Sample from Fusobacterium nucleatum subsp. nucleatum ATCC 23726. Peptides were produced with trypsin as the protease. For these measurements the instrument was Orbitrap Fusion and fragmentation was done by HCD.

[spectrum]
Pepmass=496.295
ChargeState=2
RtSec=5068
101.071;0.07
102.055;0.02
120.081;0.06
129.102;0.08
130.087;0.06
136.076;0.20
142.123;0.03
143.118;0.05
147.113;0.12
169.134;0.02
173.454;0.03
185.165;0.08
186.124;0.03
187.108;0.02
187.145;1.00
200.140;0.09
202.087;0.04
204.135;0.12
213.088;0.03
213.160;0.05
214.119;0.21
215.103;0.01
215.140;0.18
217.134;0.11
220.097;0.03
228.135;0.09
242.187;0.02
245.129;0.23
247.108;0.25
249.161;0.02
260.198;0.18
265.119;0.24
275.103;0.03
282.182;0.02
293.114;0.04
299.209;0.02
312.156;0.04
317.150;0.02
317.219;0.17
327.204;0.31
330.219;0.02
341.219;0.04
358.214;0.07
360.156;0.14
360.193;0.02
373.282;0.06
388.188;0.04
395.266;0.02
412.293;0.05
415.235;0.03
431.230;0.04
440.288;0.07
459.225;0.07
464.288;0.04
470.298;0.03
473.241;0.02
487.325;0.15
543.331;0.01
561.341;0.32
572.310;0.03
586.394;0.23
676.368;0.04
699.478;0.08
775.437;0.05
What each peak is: [(147.113, "y1 +K"), (260.198, "y2 +L"), (373.282, "y3 +I"), (487.325, "y4 +N"), (586.394, "y5 +V"), (699.478, "y6 +I"), (293.114, "b2 +EY"), (129.102, "y1-H2O"), (130.087, "y1-NH3"), (242.187, "y2-H2O"), (470.298, "y4-NH3"), (275.103, "b2-H2O"), (388.188, "b3-H2O"), (102.055, "a1"), (265.119, "a2"), (327.204, "internal IVN"), (341.219, "internal NIL"), (440.288, "internal IVNI"), (136.076, "imm Y")]
Proposed sequence: EYIVNILK
Est. probability: 99%
Chemical formula: C47H78N10O13 | Calculated mass: 990.5750 Da | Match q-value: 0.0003 | From protein: DegT/DnrJ/EryC1/StrS aminotransferase family protein (degT, D5RFH1) | Residues: 392-399 | Measured neutral mass: 990.575 Da | Order not fixed by the main ion series: E1-Y2
Another precursor seems to contribute: TLVDPFIGK [z=2] - y2 204.135, b2 215.140, y3 317.219, y4 464.288, y5 561.341, y6 676.368, y7 775.437